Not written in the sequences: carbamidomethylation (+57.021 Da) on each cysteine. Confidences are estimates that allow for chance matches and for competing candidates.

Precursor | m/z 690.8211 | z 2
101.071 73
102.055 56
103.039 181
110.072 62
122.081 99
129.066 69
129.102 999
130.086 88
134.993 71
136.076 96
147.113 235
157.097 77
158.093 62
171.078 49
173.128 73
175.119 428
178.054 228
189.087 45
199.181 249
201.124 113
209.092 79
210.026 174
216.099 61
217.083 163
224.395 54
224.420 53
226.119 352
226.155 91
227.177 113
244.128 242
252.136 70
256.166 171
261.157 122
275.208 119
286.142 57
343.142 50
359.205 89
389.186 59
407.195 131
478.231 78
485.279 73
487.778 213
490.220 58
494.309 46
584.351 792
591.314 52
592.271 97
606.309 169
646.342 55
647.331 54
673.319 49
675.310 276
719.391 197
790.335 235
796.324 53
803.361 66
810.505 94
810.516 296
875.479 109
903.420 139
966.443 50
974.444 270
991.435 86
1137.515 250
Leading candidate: DKYALDGQNDNK
Est. probability: 0.99
Also possible: none close
PTMs: none
Mass error: -2.9 ppm
Backbone bonds with an ion: 8 of 11
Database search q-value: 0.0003
Protein: Protein transport protein SEC39 (SEC39, Q12745)
Residues: 681-692
Protein's organism: Saccharomyces cerevisiae
Measured neutral mass: 1379.628 Da
Order not fixed by the main ion series: D1-K2, G7-Q8, N9-D10
Ion assignments:
129.102: y1-H2O
226.119: b2-H2O
675.310: y6
974.444: y9
1137.515: y10
244.128: b2
147.113: y1
790.335: y7
903.420: y8
407.195: b3
261.157: y2
136.076: immonium Y
130.086: y1-NH3
478.231: b4
101.071: immonium Q
389.186: b3-H2O
490.220: y4
286.142: int. LDG
591.314: b5

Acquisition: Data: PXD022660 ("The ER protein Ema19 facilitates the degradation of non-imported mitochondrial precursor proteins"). The study covers Chlamydomonas reinhardtii and Saccharomyces cerevisiae. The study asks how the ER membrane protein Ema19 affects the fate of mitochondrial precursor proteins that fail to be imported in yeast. The protease here was trypsin. Mass spectrometer used: Q Exactive HF. Processing: isotope clusters collapsed and converted to charge 1; other peaks left as measured.